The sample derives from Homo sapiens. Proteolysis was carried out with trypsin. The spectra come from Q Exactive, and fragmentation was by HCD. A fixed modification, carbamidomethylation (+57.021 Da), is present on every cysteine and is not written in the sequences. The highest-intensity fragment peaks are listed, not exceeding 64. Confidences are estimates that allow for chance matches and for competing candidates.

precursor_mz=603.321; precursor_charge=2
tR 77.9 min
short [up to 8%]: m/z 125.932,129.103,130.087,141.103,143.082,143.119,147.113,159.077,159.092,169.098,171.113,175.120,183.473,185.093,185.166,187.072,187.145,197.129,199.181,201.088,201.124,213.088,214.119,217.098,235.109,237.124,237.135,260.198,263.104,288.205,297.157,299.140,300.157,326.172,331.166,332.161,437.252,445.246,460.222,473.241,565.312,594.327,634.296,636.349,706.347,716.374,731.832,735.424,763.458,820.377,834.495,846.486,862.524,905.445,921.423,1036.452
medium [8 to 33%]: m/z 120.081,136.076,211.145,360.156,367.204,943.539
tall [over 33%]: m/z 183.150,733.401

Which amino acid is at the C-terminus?
Arginine (R)

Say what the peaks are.
* 120.08 = immonium F
* 136.08 = immonium Y
* 141.10 = internal-PA-CO
* 169.10 = internal-PA
* 175.12 = y1+
* 183.15 = internal-PI-CO
* 185.09 = internal-DP-CO
* 211.15 = internal-PI
* 213.09 = internal-DP
* 235.11 = a2+
* 263.10 = b2+
* 297.16 = internal-PAQ
* 326.17 = internal-DPI
* 332.16 = a3+
* 360.16 = b3+
* 367.20 = y6++
* 437.25 = y3+
* 445.25 = a4+
* 460.22 = internal-PAQY
* 473.24 = b4+
* 565.31 = y4+
* 636.35 = y5+
* 716.37 = y6-NH3+
* 733.40 = y6+
* 846.49 = y7+
* 943.54 = y8+

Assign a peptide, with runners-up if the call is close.
* FDPIPAQYVR (0.99)

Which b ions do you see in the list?
b2, b3 and b4.

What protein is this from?
Neuropilin-2 (NRP2, O60462), residues 563 to 572.